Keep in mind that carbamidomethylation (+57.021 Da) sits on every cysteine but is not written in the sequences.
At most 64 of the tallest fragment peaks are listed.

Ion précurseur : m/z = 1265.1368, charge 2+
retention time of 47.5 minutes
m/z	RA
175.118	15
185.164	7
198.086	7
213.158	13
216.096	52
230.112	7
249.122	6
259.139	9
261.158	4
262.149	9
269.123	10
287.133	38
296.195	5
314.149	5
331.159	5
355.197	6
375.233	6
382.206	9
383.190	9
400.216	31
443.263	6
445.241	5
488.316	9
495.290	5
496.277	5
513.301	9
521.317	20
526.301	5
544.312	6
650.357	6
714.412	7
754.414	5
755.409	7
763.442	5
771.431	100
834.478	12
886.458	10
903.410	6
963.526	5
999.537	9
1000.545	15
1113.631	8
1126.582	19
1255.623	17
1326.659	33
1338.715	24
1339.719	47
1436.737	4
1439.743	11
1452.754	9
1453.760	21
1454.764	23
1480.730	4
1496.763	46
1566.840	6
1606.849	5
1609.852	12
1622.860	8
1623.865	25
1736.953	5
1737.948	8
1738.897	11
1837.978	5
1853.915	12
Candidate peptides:
1. NTAILYDELGLAEYEAIEAFKR, confident
Mods: none; Chemical formula: C115H177N27O37; Calculated mass: 2528.2799 Da; Matched intensity: 48%; Backbone bonds with an ion: 18 of 21; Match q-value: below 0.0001; Source protein: Glucosamine-6-phosphate deaminase (nagB, A5FB65); Species: Flavobacterium johnsoniae; Neutral mass: 2528.259 Da
Peak assignments: b2 = 216.10, y13 = 1496.76, b3 = 287.13, y11 = 1326.66, b4 = 400.22, y4 = 521.32, y9 = 1126.58, y10 = 1255.62, y1 = 175.12, y7 = 834.48, y16 = 1853.92, y14 = 1609.85, y12 = 1439.74, y15 = 1738.90, b3-H2O = 269.12, b4-H2O = 382.21, b4-NH3 = 383.19, a3 = 259.14, b5 = 513.30, b2-H2O = 198.09, y5 = 650.36, b8-NH3 = 903.41, y6 = 763.44, b5-H2O = 495.29, y8 = 963.53, b5-NH3 = 496.28
Another precursor seems to contribute: VLFTTQTLGLNPEILDGPEIISR (2+, m/z 1263.68): b2 = 213.16, y2 = 262.15, y3 = 375.23, y4 = 488.32, y6 = 714.41, y7 = 771.43, y8 = 886.46, y9 = 999.54, y12 = 1338.72, y13 = 1452.75, y15 = 1622.86

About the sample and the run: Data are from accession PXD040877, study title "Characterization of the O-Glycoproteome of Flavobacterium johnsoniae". Sample origin: Flavobacterium johnsoniae UW101. Recorded for this sample: strain: UW101; material: soluble fraction; extract: SDS-PAGE gel bands, trypsin digest. Protease for the digest: trypsin. Data acquired on Orbitrap Fusion Lumos.